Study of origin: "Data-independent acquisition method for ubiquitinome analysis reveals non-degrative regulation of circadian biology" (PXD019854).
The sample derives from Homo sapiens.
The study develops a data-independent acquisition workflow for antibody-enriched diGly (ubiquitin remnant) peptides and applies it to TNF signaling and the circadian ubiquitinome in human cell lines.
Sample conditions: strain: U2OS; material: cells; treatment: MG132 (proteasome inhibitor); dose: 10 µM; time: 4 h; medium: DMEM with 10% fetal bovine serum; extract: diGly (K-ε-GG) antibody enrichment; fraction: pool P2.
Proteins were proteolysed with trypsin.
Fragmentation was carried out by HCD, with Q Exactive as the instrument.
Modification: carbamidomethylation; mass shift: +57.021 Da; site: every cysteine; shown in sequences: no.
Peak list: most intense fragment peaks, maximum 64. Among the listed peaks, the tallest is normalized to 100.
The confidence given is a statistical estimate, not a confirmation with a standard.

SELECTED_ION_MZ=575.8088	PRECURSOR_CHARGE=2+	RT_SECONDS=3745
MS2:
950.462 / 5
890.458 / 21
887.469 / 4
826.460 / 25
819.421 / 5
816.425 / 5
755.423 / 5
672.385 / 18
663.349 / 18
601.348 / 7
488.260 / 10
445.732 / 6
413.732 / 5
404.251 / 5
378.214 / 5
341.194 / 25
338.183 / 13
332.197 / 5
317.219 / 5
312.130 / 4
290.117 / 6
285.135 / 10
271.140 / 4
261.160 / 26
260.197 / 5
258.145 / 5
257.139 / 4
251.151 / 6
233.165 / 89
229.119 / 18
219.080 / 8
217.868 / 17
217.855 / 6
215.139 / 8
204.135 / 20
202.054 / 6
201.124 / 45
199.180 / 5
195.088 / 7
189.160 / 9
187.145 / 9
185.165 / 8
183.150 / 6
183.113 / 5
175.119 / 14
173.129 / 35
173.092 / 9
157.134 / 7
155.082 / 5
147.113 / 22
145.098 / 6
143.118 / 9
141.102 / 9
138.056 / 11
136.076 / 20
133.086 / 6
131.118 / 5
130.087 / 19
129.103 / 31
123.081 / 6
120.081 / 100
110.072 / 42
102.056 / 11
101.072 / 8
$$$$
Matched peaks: 147.113: y1 +K | 204.135: y2 +G | 341.194: y3 +H | 488.260: y4 +F | 601.348: y5 +L | 672.385: y6 +A | 819.421: y7 +M(ox) | 890.458: y8 +A | 445.732: y8++ | 261.160: b2 +FI | 332.197: b3 +A | 663.349: b6 +M(ox)AL | 129.103: y1-H2O | 130.087: y1-NH3 | 755.423: y7-CH4SO | 826.460: y8-CH4SO | 413.732: y8-CH4SO++ | 233.165: a2 | 195.088: int HG | 219.080: int AM(ox) | 257.139: int FH-CO | 285.135: int FH | 290.117: int AM(ox)A | 110.072: H immonium | 120.081: F immonium
Likeliest peptide: FIAM(ox)ALFHGK
Match confidence: secure, 99%
Modified residues: oxidation on M4 | Elemental formula: C55H83N13O12S | Error: +2.2 ppm | Share of listed intensity explained: 59% | Bonds covered: 8 of 9 | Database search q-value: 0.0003 | Precursor neutral mass: 1149.603 Da